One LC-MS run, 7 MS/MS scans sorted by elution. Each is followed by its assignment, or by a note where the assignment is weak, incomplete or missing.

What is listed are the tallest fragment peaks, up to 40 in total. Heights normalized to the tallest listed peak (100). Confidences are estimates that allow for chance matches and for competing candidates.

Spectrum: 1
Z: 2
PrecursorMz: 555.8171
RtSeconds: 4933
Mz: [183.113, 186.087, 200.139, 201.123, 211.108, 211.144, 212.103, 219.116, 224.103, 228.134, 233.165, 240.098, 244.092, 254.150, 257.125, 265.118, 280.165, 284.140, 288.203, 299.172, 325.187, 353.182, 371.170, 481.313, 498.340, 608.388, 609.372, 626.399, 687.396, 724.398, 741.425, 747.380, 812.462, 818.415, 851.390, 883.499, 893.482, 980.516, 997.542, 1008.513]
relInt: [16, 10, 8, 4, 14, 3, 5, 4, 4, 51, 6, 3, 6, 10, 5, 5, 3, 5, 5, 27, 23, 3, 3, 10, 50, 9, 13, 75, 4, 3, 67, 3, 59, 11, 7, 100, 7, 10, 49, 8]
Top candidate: INAADQPLLR
Assignment confidence: confident
Theoretical neutral mass: 1109.6193 Da
Bond coverage: 7 of 9
Taxon: Chlorobaculum tepidum
Assignments: internal NA 186.087; a2 200.139; b2-17 211.108; internal PL 211.144; b2 228.134; internal DQ 244.092; internal NAA 257.125; y2 288.203; b3 299.172; b4-17 353.182; y4-17 481.313; y4 498.340; y5-17 609.372; y5 626.399; y6-17 724.398; y6 741.425; y7 812.462; y8 883.499; y9-17 980.516; y9 997.542

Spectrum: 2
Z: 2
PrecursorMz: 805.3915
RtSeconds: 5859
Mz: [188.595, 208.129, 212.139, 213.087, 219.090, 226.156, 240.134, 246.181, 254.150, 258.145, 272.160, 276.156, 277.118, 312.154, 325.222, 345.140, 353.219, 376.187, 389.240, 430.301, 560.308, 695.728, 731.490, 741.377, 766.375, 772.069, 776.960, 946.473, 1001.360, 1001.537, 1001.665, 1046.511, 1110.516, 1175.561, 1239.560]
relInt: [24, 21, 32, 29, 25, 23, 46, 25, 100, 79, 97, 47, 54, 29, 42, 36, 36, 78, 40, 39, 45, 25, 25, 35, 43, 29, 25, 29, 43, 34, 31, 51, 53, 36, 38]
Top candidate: IGTVETNEM(+15.99)MVIEK
Assignment confidence: possible
Also possible: IGTVETNEMM(+15.99)VIEK - possible
These differ only in where the modification sits.
Taxon: Chlorobaculum tepidum
Assignments under the best match: b3-18 254.150; y2-18 258.145; b3 272.160; y2 276.156; internal ETN 345.140; b4-18 353.219; y3 389.240; y9 1110.516; y10-64 1175.561; y10 1239.560

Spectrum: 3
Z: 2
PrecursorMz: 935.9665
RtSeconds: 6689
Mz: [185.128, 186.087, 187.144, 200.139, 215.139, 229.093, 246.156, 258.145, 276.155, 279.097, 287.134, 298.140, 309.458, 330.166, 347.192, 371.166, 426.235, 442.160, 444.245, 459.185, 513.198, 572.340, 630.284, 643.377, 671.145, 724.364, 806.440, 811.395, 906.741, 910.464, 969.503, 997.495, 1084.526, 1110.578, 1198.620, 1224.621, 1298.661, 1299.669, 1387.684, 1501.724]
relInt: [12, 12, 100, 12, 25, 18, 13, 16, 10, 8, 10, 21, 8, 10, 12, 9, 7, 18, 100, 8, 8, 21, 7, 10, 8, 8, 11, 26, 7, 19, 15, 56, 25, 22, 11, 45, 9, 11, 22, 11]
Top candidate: IAANNYNLSVSSYVEAR
Assignment confidence: confident
Theoretical neutral mass: 1869.9221 Da
Bond coverage: 10 of 16
Taxon: Chlorobaculum tepidum
Assignments: b2 185.128; y2 246.156; internal AANN 371.166; b6-17 630.284; y6 724.364; y7 811.395; y8 910.464; y9 997.495; y10 1110.578; y11 1224.621; y12 1387.684; y13 1501.724

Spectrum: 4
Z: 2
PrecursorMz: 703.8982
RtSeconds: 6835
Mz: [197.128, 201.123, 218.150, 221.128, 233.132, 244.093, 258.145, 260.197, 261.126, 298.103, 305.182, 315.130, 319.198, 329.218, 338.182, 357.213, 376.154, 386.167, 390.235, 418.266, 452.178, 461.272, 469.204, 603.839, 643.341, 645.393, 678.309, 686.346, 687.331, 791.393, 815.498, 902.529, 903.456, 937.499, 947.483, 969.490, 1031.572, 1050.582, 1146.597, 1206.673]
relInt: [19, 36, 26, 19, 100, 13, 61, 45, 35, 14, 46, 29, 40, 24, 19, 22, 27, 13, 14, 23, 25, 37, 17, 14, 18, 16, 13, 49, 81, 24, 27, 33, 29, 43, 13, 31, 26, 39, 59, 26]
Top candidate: SLGVLGDKYVDIK
Assignment confidence: probable
Theoretical neutral mass: 1405.7817 Da
Bond coverage: 5 of 12
Taxon: Chlorobaculum tepidum
Assignments: b2 201.123; b3 258.145; y2 260.197; a4 329.218; b4 357.213; y11^2+ 603.839; y8 937.499; y9 1050.582; y11 1206.673
Looks chimeric with: M(+15.99)LDESGLNLISAK/2 at m/z 703.86, with y2 218.150; b2 261.126; y3 305.182; b3 376.154; y4 418.266; y6 645.393; y8 815.498; y9 902.529; y10 1031.572; y11 1146.597

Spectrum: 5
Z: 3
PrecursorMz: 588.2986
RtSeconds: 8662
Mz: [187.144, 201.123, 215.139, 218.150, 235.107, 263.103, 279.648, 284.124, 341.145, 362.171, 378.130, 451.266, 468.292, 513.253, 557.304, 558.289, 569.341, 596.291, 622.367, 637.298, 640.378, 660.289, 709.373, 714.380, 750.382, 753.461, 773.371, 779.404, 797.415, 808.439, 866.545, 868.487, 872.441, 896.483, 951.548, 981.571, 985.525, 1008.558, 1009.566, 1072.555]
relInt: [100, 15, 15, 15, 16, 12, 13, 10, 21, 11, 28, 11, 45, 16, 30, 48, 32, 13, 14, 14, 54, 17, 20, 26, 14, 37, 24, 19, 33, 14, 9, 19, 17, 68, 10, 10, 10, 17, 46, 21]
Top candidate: TLDFDVSLVIM(+15.99)GSHGR
Assignment confidence: probable
Theoretical neutral mass: 1761.8720 Da
Bond coverage: 7 of 15
Taxon: Chlorobaculum tepidum
Assignments: a2 187.144; b2 215.139; internal FDV 362.171; internal DFD 378.130; y5 513.253; y6-64 596.291; y6 660.289; y7-64 709.373; y7 773.371; y8-64 808.439; y8 872.441; y9 985.525; y10-64 1008.558; y10 1072.555
Looks chimeric with: RPELVDSVILATPPVR/3 at m/z 588.01, with y4 468.292; y5 569.341; y6 640.378; y7 753.461; b7 797.415; y8 866.545; b8 896.483; b9 1009.566

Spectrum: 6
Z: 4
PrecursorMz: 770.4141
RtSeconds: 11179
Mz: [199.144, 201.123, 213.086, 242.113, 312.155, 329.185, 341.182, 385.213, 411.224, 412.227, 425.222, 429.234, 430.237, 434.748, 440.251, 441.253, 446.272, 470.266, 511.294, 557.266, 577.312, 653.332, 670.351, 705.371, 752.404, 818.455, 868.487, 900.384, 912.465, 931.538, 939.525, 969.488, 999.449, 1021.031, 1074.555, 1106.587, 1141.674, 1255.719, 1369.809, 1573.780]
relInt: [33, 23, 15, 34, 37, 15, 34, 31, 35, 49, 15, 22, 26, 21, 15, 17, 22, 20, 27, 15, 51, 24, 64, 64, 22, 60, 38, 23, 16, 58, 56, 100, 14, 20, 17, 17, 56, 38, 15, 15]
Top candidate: SRPDTIVVAVSADFDHLNPLLIQMSLAR
Assignment confidence: confident
Theoretical neutral mass: 3077.6332 Da
Bond coverage: 14 of 27
Taxon: Chlorobaculum tepidum
Assignments: internal VV 199.144; internal SL 201.123; internal PD 213.086; b7^2+ 385.213; internal DTIV 429.234; b8^2+ 434.748; y4 446.272; b9^2+ 470.266; b5 557.266; y5 577.312; b6 670.351; y6 705.371; y7 818.455; b8 868.487; b17^2+ 912.465; y8 931.538; b9 939.525; b18^2+ 969.488; y18^2+ 1021.031; b20^2+ 1074.555; y10 1141.674; y11 1255.719; b15 1573.780

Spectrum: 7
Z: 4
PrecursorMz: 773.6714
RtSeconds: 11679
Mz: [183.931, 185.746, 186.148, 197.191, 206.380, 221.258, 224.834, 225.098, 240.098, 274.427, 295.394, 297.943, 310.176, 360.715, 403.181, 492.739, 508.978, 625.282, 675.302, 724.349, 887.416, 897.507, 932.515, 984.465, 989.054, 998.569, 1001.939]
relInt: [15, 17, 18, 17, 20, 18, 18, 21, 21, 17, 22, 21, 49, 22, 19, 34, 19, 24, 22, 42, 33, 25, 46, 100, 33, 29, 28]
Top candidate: EQSLLTHSIKWARFLAIIPYVADEYK
Assignment confidence: possible
Assignments: internal HS 225.098; b2-18 240.098; y2 310.176; y8^2+ 492.739; y5 625.282; internal PYVADE 675.302; y6 724.349; y7 887.416; b16-18^2+ 932.515; y8 984.465; b17-18^2+ 989.054

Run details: Sample source (organism): Chlorobaculum tepidum TLS. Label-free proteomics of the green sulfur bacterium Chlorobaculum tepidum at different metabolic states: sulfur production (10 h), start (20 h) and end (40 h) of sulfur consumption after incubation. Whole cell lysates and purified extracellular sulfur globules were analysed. Sample conditions: material: whole cell lysate; time: 20 hours post incubation. Proteolysis was carried out with trypsin. MS/MS fragmentation: HCD.